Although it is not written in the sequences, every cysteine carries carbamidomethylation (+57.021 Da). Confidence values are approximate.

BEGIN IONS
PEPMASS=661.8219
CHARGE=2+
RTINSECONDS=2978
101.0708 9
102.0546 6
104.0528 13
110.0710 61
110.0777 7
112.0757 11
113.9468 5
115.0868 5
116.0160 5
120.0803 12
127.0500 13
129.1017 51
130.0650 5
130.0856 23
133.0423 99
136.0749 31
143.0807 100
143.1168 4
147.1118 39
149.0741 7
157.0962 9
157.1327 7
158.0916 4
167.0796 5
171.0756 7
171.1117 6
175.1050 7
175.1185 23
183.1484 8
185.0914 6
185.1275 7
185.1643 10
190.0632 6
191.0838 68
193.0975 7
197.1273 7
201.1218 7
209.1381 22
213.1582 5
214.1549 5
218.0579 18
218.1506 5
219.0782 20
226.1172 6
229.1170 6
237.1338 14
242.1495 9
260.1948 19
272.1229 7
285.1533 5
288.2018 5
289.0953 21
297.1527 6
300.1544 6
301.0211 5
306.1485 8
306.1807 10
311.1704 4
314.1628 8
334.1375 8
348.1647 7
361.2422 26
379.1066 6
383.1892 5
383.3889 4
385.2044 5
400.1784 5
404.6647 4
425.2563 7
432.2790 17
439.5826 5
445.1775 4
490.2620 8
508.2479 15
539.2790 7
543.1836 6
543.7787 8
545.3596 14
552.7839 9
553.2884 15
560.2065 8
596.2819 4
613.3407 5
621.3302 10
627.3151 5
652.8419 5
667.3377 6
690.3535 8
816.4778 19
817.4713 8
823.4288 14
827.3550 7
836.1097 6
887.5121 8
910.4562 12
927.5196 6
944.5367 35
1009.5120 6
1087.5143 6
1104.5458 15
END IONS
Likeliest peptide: SMCGAK[+27.9949]DLATLK
Probability correct: 0.90
Elemental formula: C54H95N15O19S2 | Monoisotopic mass: 1321.6370 Da | Mass error: -5.9 ppm | Bond coverage: 9 of 11 | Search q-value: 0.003 | Protein: DUF3209 domain-containing protein (NITMOv2_1591, A0A0K2GAP3) | Taxon: Nitrospira moscoviensis
Fragment annotation: immonium M (104.05), y1-H2O (129.10), y1-NH3 (130.09), immonium C(cam) (133.04), y1 (147.11), a2 (191.08), b2 (219.08), y2 (260.19), int(GAK[+27.9949]) (285.15), int(CGA) (289.10), int(DLA) (300.15), y3 (361.24), b3 (379.11), int(K[+27.9949]DL) (385.20), int(GAK[+27.9949]D) (400.18), y4 (432.28), y10-H2O²⁺ (543.78), y5 (545.36), y10²⁺ (552.78), y7 (816.48), y8 (887.51), y9 (944.54)

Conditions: Material from Nitrospira moscoviensis was analysed. Sample details: run type: fraction series; strain: M-1; genome: NZ_CP011801.1; material: cells; medium: NOB mineral salts medium with nitrite; setting: membrane bioreactor, steady state; extract: soluble protein fraction, high pH reversed-phase fractionated; fraction: high pH fraction 4. Protease used: trypsin. MS used: Q Exactive.